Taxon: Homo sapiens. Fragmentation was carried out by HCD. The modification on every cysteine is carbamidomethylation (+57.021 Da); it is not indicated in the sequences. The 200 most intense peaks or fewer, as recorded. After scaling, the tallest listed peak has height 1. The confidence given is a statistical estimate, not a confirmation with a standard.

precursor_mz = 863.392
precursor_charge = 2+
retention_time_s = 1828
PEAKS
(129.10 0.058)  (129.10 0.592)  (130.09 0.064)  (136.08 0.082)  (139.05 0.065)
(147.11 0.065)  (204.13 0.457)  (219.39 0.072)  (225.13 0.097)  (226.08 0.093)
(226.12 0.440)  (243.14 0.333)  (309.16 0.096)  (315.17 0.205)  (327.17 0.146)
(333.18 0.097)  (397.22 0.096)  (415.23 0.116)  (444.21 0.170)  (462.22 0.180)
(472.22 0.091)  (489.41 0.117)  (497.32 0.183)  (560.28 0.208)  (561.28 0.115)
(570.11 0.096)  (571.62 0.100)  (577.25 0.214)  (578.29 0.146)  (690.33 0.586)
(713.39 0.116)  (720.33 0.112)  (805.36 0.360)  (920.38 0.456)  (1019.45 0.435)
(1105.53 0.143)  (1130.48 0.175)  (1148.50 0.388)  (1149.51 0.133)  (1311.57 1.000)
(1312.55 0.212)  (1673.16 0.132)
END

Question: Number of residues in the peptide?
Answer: Residue count: 15.

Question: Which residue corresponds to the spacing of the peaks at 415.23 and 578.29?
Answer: The spacing of 163.06 matches tyrosine (Y), whose residue mass is 163.06.

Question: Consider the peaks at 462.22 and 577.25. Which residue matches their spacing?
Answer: The two peaks differ by 115.03; this matches aspartate (D), residue mass 115.03.

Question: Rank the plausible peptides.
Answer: ATNKYEVDDIDEEGK
Confidence in the match: 99%

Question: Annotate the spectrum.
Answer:
y11+: 1311.57
y1-H2O+: 129.10
y6+: 690.33
y2+: 204.13
y8+: 920.38
y9+: 1019.45
y10+: 1148.50
y7+: 805.36
internal NK: 243.14
y5+: 577.25
b5-H2O+: 560.28
y3-H2O+: 315.17
y4+: 462.22
y10-H2O+: 1130.48
y4-H2O+: 444.21
b5+: 578.29
y10+ isotope: 1149.51
b4+: 415.23
b5-NH3+: 561.28
y12++: 720.33
y3+: 333.18
b4-H2O+: 397.22
imm. Y: 136.08
y1+: 147.11
y1-NH3+: 130.09

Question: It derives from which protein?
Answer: SAGA-associated factor 29 (SGF29, Q96ES7), residues 186 to 200.

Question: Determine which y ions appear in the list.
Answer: y1, y2, y3, y4, y5, y6, y7, y8, y9, y10, y11 and y12.